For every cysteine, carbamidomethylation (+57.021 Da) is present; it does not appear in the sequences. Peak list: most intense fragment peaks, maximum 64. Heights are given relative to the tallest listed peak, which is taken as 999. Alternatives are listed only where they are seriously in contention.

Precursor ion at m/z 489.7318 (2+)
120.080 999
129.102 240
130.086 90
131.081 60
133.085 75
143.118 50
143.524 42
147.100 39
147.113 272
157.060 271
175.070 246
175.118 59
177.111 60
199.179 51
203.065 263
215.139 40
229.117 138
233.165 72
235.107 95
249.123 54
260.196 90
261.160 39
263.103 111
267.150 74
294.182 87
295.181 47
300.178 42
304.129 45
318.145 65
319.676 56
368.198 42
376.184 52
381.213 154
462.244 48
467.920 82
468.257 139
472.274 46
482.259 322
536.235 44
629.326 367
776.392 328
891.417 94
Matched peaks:
147.11 y1 +K
294.18 y2 +F
381.21 y3 +S
482.26 y4 +T
629.33 y5 +F
776.39 y6 +F
891.42 y7 +D
203.07 b2 +SD
129.10 y1-H2O
130.09 y1-NH3
175.07 a2
235.11 int(SF)
249.12 int(FT)
263.10 int(DF)
120.08 imm F
Assignment: SDFFTSFK (99%)
Chemical formula: C47H63N9O14
Monoisotopic mass: 977.4494 Da
Explained intensity: 67%
Backbone bonds with an ion: 7 of 7
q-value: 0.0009
Protein: Poly(A) polymerase (pap-1, Q9U2P3)
Residues: 118-125
Protein's organism: Caenorhabditis elegans
Precursor neutral mass: 977.449 Da
Order taken from the database: none

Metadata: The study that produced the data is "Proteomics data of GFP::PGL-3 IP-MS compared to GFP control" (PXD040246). Material from Caenorhabditis elegans was analysed. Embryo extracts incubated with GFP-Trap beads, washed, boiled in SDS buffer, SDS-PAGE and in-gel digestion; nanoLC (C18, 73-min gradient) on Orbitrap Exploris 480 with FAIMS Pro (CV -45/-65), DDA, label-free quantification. Experimental condition: material: embryos; treatment: heat stress (26 °C); extract: GFP-Trap immunoprecipitation. enzyme=trypsin. Fragmentation was carried out by HCD, with Orbitrap Exploris 480 as the instrument.